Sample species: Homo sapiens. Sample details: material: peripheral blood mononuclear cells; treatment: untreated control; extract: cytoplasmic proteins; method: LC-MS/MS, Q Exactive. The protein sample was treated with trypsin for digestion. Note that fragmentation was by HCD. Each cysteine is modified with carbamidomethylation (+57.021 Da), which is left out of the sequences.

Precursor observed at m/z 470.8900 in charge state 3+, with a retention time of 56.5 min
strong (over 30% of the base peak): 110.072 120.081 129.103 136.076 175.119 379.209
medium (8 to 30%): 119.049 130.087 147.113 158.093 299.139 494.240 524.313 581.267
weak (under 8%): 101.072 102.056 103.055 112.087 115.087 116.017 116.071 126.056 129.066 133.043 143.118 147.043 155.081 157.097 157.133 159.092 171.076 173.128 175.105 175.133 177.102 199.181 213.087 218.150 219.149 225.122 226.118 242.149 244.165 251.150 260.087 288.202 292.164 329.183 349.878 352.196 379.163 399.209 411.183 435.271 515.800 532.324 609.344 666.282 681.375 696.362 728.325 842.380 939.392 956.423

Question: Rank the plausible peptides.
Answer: YYKNNFSDGFR - probable

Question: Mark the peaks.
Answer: 112.087: imm R-NH3, 120.081: imm F, 136.076: imm Y, 158.093: y1-NH3, 175.119: y1, 260.087: internal SDG, 292.164: internal YK, 299.139: a2, 379.209: y3, 494.240: y4, 581.267: y5, 666.282: b5-NH3, 842.380: y7, 939.392: y8-NH3, 956.423: y8

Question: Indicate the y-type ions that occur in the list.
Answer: y1, y3, y4, y5, y7 and y8.

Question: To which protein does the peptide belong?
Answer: Phosphatidylinositol-3-phosphatase SAC1 (SACM1L, Q9NTJ5), residues 481 to 491.